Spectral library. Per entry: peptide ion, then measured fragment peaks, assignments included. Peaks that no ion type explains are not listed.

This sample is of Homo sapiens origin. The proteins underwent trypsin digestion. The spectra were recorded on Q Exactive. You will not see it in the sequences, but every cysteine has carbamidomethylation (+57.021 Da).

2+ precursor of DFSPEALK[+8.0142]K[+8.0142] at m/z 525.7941
84.044 23 imm E-H2O
86.096 129 imm L/I
88.039 34 a1
102.055 26 imm E
120.081 241 imm F
137.117 256 y1-H2O
155.127 88 y1
157.097 26 int SP-CO
167.081 13 int SP-H2O
173.092 14 int EA-CO
185.092 42 int SP
185.128 37 int AL
199.108 27 int PE-CO
201.087 16 int EA
227.103 65 int PE
235.108 999 a2
245.093 12 b2-H2O
250.201 31 int LK[+8.0142]
263.103 223 b2
273.226 17 y2-H2O
291.236 96 y2
296.125 25 int SPE-H2O
298.140 130 int PEA
314.133 23 int SPE
332.123 22 b3-H2O
342.225 30 y6-H2O 2+
350.135 29 b3
351.230 114 y6 2+
385.171 46 int SPEA
385.741 20 y7-H2O 2+
394.745 40 y7 2+
404.321 34 y3
411.224 46 int PEAL
475.358 56 y4
547.336 18 int PEALK[+8.0142]
604.399 32 y5
701.453 134 y6
770.481 11 y7-H2O
788.484 73 y7
Certainty: 99%

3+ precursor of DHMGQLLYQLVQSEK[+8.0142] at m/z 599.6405
136.076 999 imm Y
137.116 103 y1-H2O
155.127 154 y1
185.165 52 int LV-CO
188.103 21 int QS-CO
198.087 43 int QS-H2O
213.160 61 int LV
214.156 55 int QL-CO
216.098 48 int QS
225.099 39 a2
228.135 67 int VQ
235.082 29 b2-H2O
242.150 45 int QL
253.093 366 b2
266.159 54 y2-H2O
269.107 54 int HM
284.169 59 y2
285.112 30 b5 2+
292.130 252 int YQ
317.128 75 int MGQ
327.130 49 int QSE-H2O
341.218 100 int QLV
341.653 33 b6 2+
345.139 48 int QSE
366.123 31 b3-H2O
371.202 282 y3
384.133 216 b3
405.212 96 int LYQ
411.232 81 y7-H2O 2+
441.156 111 b4
481.253 146 y4-H2O
482.237 189 y4-NH3
499.261 196 y4
551.203 46 b5-H2O
569.213 537 b5
654.306 128 a6
664.286 62 b6-H2O
682.298 624 b6
711.414 312 y6
767.387 49 a7
795.380 300 b7
821.458 58 y7-H2O
822.448 177 y7-NH3
839.471 133 y7
958.436 72 b8
1002.535 149 y8
1086.509 44 b9
Certainty: 99%